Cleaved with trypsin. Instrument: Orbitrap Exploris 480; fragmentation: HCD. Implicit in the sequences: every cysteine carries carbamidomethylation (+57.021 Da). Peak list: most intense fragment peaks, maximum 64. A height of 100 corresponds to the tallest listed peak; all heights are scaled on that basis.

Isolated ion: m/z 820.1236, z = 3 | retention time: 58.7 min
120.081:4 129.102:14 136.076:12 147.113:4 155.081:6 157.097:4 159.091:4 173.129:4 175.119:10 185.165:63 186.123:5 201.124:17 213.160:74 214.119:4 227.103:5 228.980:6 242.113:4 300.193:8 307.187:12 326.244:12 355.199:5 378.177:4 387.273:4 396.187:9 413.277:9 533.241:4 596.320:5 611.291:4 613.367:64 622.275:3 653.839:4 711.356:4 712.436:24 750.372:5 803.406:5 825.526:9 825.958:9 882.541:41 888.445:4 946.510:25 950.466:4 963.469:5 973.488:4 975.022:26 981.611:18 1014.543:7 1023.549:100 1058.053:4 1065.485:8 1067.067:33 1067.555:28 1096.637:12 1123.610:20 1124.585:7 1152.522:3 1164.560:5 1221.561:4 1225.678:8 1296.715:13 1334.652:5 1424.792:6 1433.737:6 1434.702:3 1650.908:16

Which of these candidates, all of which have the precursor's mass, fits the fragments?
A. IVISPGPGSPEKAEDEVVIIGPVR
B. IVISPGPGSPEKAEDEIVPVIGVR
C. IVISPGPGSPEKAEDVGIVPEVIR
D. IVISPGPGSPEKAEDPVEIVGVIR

(C)
Compare the matched b and y ions: 17 for A, 16 for B, 21 for C and 17 for D.

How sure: almost certain
Fragment assignments:
mz,ion
1023.549,y(20)^2
213.160,b(2)
613.367,y(5)
185.165,a(2)
882.541,y(8)
1067.067,y(21)^2
975.022,y(19)^2
946.510,y(18)^2
712.436,y(6)
1123.610,y(22)^2
981.611,y(9)
201.124,internal IS
1650.908,y(15)
129.102,internal VG-CO
1296.715,y(12)
326.244,b(3)
307.187,y(5)^2
1096.637,y(10)
175.119,y(1)
396.187,internal PGPGS
413.277,b(4)
825.526,y(7)
825.958,y(15)^2
1225.678,y(11)
300.193,internal VIS
1014.543,y(20)-H2O^2
155.081,internal PG
355.199,internal PEK
227.103,internal PE
387.273,y(3)
173.129,internal IS-CO
242.113,internal SPG
1058.053,y(21)-H2O^2
157.097,internal VG